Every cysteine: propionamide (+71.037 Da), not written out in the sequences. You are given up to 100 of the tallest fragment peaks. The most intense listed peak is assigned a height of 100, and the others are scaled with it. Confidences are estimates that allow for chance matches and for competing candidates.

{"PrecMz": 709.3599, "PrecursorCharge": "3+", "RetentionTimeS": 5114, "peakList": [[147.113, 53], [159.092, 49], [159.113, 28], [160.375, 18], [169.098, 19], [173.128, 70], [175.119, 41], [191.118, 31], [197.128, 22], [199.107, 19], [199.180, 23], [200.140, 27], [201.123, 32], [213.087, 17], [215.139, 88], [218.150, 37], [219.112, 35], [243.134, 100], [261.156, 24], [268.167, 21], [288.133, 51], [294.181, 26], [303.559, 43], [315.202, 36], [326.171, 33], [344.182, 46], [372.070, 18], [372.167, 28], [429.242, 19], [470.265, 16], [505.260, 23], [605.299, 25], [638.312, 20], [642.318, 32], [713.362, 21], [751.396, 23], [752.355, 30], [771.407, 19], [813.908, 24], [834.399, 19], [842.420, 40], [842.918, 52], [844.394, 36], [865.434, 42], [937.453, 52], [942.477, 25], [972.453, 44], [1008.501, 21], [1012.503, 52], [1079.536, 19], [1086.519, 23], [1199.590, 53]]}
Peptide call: LETVGWQLNLQMAHSAEAK (prob. 0.99)
Share of listed intensity explained: 48%
Bonds covered: 12 of 18
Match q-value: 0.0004
Marked peaks:
147.11 y1
218.15 y2
505.26 y5
642.32 y6
713.36 y7
844.39 y8
972.45 y9
1199.59 y11
813.91 y14^2
842.42 y15^2
942.48 y17^2
243.13 b2
344.18 b3
200.14 y2-H2O
201.12 y2-NH3
326.17 b3-H2O
215.14 a2
372.17 internal-GWQ
159.09 imm. W
842.92 y15^2+i

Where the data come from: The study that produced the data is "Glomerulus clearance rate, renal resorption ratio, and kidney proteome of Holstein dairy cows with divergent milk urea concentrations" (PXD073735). The biological source of the sample is Bos taurus. The digestion used trypsin. The instrument in this experiment was Q Exactive HF.